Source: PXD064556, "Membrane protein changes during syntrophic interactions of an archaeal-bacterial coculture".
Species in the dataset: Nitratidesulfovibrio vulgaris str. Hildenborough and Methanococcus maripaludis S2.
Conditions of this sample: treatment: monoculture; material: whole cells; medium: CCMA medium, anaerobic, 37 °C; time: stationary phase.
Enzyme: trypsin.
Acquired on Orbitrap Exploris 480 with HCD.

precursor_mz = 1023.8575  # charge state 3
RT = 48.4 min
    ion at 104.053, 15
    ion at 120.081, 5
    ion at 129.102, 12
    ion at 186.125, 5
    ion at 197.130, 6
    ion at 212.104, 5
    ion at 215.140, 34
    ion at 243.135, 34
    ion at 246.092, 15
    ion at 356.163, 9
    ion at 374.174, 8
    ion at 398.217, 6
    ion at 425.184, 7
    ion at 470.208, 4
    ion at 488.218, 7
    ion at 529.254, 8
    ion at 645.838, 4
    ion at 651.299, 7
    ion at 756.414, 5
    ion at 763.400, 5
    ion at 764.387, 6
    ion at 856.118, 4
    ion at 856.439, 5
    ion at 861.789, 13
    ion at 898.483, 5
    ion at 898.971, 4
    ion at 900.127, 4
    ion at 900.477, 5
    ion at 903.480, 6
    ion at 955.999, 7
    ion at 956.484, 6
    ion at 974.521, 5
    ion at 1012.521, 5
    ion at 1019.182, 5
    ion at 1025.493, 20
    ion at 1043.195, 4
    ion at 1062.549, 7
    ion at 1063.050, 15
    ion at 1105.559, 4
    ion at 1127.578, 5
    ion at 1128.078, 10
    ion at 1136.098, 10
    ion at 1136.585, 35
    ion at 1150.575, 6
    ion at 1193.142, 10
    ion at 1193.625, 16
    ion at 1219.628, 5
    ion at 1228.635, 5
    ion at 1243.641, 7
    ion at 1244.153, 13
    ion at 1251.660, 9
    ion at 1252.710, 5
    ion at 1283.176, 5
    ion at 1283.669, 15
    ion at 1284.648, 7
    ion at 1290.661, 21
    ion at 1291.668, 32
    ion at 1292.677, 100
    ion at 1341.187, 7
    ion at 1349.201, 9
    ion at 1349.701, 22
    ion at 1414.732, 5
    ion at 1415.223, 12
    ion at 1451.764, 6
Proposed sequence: ELMNPTIFTIDSEKSLFEAFKVMNHK (prob. 90%)
Chemical formula: C139H217N33O41S2 | Monoisotopic mass: 3068.5351 Da | Intensity explained: 36% | Taxon: Methanococcus maripaludis
Ion assignments: 398.217 is y3, 529.254 is y4, 756.414 is y6, 903.480 is y7, 974.521 is y8, 1062.549 is y18(2+), 1136.098 is y19(2+), 1291.668 is y22(2+), 243.135 is b2, 374.174 is b3, 488.218 is b4, 129.102 is y1-H2O, 1127.578 is y19-NH3(2+), 1283.176 is y22-NH3(2+), 356.163 is b3-H2O, 470.208 is b4-H2O, 215.140 is a2, 104.053 is imm(M), 120.081 is imm(F), 1063.050 is y18(2+) isotope, 1128.078 is y19-NH3(2+) isotope, 1283.669 is y22-NH3(2+) isotope